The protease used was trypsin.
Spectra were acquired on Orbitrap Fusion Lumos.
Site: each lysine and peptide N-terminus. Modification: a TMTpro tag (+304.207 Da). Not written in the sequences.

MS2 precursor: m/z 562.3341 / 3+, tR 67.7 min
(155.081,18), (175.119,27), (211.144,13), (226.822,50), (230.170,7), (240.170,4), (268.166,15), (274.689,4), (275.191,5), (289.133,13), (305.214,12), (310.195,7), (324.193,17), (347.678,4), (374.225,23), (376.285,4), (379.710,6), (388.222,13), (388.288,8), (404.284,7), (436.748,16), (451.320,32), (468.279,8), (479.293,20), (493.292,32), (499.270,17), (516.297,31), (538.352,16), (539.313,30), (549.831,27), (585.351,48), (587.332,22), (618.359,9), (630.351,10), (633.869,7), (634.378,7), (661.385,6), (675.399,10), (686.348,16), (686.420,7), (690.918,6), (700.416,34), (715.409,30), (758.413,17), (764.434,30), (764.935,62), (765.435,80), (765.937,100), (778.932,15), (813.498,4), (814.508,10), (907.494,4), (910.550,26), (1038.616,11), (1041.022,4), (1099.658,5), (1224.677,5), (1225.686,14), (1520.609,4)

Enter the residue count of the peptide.
12 amino acid residues.

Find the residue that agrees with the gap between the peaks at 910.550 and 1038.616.
The residue mass of glutamine (Q) is 128.059, which matches the gap of 128.066.

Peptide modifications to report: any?
The answer is no.

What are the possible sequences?
1. RGEQPLLAPLMR (0.99)

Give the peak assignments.
585.351 b8²⁺, 700.416 y6, 493.292 b6²⁺, 516.297 y4, 175.119 y1, 549.831 b7²⁺, 910.550 y8, 587.332 y5, 758.413 b4-NH3, 499.270 y4-NH3, 324.193 b3²⁺, 436.748 b5²⁺, 388.222 b4²⁺, 289.133 y2-NH3, 305.214 cleaved tag, 1038.616 y9, 630.351 b3-NH3, 633.869 b9²⁺, 379.710 b4-NH3²⁺, 1224.677 y11, 813.498 y7